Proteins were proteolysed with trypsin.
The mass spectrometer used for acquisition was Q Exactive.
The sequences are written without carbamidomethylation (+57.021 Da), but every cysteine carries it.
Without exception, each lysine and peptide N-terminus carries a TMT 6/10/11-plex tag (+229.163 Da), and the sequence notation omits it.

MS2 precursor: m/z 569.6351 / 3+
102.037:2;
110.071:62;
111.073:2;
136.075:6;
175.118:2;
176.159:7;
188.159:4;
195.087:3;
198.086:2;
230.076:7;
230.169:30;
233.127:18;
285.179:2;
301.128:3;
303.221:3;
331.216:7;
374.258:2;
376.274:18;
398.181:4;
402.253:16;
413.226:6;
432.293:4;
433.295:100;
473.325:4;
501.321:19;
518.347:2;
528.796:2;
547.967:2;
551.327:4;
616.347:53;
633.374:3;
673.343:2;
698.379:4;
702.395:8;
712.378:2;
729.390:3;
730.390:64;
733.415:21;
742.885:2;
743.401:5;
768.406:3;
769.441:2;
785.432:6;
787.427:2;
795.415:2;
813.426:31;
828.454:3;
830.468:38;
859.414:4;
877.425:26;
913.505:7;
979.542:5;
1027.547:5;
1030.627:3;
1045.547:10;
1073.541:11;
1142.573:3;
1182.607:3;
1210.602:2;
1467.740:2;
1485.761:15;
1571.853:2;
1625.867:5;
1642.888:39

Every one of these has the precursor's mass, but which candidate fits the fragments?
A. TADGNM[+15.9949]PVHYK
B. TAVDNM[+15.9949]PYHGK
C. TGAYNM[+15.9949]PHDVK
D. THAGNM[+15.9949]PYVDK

TAVDNM[+15.9949]PYHGK, listed as B. b and y ions matched to peaks: 3 for A, 10 for B, 2 for C and 2 for D.

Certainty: very strong, 99%
Fragment ions:
  110.071 Imm-H
  111.073 Imm-H isotope
  136.075 Imm-Y
  195.087 int HG
  230.076 int DN
  230.169 tag ion
  301.128 int YH
  303.221 a_1
  331.216 b_1
  374.258 a_2
  376.274 y_1
  398.181 int PYH
  402.253 b_2
  433.295 y_2
  473.325 a_3
  501.321 b_3
  616.347 b_4
  702.395 a_5
  712.378 b_5-H2O
  730.390 b_5
  733.415 y_4
  813.426 b_6-CH4SO
  830.468 y_5
  859.414 b_6-H2O
  877.425 b_6
  913.505 y_6-CH4SO
  1027.547 y_7-CH4SO
  1073.541 b_8-CH4SO
  1142.573 y_8-CH4SO
  1210.602 b_9-CH4SO